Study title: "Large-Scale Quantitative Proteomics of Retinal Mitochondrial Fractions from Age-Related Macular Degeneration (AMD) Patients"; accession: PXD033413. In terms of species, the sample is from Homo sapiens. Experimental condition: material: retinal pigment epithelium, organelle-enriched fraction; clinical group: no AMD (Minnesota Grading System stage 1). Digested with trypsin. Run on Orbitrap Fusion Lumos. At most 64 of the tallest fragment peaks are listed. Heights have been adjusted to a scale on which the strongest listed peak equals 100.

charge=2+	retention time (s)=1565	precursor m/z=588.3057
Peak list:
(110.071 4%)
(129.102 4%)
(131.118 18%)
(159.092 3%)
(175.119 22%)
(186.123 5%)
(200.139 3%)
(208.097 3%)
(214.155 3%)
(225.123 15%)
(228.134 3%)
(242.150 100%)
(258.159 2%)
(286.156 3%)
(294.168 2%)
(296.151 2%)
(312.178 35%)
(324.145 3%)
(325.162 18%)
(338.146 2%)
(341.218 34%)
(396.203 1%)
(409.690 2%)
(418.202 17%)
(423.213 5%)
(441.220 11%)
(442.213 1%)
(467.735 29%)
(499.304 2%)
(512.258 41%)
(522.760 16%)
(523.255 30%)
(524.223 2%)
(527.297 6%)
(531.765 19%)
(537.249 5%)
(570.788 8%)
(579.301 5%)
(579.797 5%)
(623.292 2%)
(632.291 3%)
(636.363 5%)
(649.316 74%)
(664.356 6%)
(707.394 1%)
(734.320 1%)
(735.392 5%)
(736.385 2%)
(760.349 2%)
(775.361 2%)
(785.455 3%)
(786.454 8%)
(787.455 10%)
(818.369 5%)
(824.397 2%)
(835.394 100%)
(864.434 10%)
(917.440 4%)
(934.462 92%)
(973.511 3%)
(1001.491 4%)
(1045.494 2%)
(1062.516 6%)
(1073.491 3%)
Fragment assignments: 175.119 (y1 +R) | 312.178 (y2 +H) | 441.220 (y3 +E) | 512.258 (y4 +A) | 649.316 (y5 +H) | 325.162 (y5^2+) | 835.394 (y6 +W) | 418.202 (y6^2+) | 934.462 (y7 +V) | 467.735 (y7^2+) | 1062.516 (y8 +Q) | 531.765 (y8^2+) | 242.150 (b2 +IQ) | 341.218 (b3 +V) | 527.297 (b4 +W) | 664.356 (b5 +H) | 735.392 (b6 +A) | 864.434 (b7 +E) | 1001.491 (b8 +H) | 294.168 (y2-H2O) | 423.213 (y3-H2O) | 632.291 (y5-NH3) | 818.369 (y6-NH3) | 409.690 (y6-NH3^2+) | 917.440 (y7-NH3) | 1045.494 (y8-NH3) | 522.760 (y8-H2O^2+) | 523.255 (y8-NH3^2+) | 225.123 (b2-NH3) | 214.155 (a2) | 499.304 (a4) | 636.363 (a5) | 707.394 (a6) | 579.301 (prec-H2O^2+) | 579.797 (prec-NH3^2+) | 200.139 (internal QV-CO) | 228.134 (internal QV) | 258.159 (internal VW-CO) | 286.156 (internal VW) | 296.151 (internal WH-CO) | 324.145 (internal WH) | 338.146 (internal HAE) | 524.223 (internal WHAE) | 110.071 (immonium H) | 159.092 (immonium W)
Candidate sequences: {"IQVWHAEHR": "almost certain, 99%"}
Mods: none
Chemical formula: C53H78N18O13
Theoretical neutral mass: 1174.5996 Da
Intensity explained: 90%
Bond coverage: 8 of 8